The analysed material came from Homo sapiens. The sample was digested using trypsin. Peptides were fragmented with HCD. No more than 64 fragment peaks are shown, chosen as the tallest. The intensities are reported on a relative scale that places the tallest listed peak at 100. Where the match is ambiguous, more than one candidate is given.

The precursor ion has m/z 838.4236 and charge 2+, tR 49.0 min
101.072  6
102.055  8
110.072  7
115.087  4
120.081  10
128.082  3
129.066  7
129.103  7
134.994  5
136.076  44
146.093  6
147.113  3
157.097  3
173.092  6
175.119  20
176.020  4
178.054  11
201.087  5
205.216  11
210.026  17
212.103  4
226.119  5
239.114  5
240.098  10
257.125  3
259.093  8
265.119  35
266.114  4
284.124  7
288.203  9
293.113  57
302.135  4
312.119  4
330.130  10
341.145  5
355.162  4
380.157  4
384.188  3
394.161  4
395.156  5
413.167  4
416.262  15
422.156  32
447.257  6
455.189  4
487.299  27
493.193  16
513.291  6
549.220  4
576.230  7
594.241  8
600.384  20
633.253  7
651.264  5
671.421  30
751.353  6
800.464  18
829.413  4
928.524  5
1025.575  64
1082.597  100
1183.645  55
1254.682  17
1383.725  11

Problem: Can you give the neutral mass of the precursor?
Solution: 1674.833 Da, obtained as 2 × (m/z − 1.00728).

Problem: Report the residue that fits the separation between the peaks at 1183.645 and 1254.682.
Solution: The two peaks differ by 71.037; this matches alanine (A), residue mass 71.037.

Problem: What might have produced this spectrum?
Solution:
1) YEEATGPQEALAQLR (99%)

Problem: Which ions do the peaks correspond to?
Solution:
* 101.072 = immonium Q
* 102.055 = immonium E
* 136.076 = immonium Y
* 173.092 = AT internal
* 175.119 = y1
* 201.087 = EA internal
* 226.119 = PQ internal
* 259.093 = EE internal
* 265.119 = a2
* 284.124 = EAT-H2O internal
* 288.203 = y2
* 293.113 = b2
* 302.135 = EAT internal
* 312.119 = EEA-H2O internal
* 330.130 = EEA internal
* 355.162 = PQE internal
* 384.188 = TGPQ internal
* 394.161 = a3
* 416.262 = y3
* 422.156 = b3
* 487.299 = y4
* 493.193 = b4
* 513.291 = y9++
* 576.230 = b5-H2O
* 594.241 = b5
* 600.384 = y5
* 633.253 = b6-H2O
* 651.264 = b6
* 671.421 = y6
* 800.464 = y7
* 829.413 = prec-H2O++
* 928.524 = y8
* 1025.575 = y9
* 1082.597 = y10
* 1183.645 = y11
* 1254.682 = y12
* 1383.725 = y13

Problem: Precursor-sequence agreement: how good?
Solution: Error in ppm: +6.8 (calculated m/z 838.4179).

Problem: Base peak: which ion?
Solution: Assignment for m/z 1082.597: y10, i.e. the last 10 residues (GPQEALAQLR), charge 1+.

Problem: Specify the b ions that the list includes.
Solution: b2, b3, b4, b5 and b6.

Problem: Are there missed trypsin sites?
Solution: Missed sites: 0.